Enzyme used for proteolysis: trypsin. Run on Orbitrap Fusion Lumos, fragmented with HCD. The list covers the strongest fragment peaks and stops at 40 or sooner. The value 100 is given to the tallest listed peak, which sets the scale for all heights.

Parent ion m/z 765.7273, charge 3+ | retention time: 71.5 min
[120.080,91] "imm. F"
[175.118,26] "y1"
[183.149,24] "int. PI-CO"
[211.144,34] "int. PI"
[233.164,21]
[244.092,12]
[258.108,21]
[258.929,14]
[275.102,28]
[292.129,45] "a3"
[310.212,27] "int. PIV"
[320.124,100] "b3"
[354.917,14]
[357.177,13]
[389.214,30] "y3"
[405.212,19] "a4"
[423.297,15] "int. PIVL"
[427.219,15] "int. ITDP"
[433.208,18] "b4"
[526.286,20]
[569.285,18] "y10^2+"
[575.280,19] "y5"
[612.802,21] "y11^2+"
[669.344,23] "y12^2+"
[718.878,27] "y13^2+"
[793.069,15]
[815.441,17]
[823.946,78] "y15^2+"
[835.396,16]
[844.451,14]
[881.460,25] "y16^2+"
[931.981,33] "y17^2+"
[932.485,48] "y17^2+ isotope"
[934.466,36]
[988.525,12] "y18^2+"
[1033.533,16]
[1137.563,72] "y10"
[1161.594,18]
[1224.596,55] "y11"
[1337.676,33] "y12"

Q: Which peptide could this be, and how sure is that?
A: {"N[+0.9840]GFITDPIVLSPNHTIADVDR": "fairly confident"}

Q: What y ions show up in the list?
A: y1, y3, y5, y10, y11, y12, y13, y15, y16, y17 and y18.

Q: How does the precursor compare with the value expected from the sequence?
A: The theoretical m/z is 765.7254, which gives an error of +2.5 ppm.

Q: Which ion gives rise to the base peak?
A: The peak at m/z 320.124 is assigned to b3, which represents the first 3 residues (NGF), charge 1+.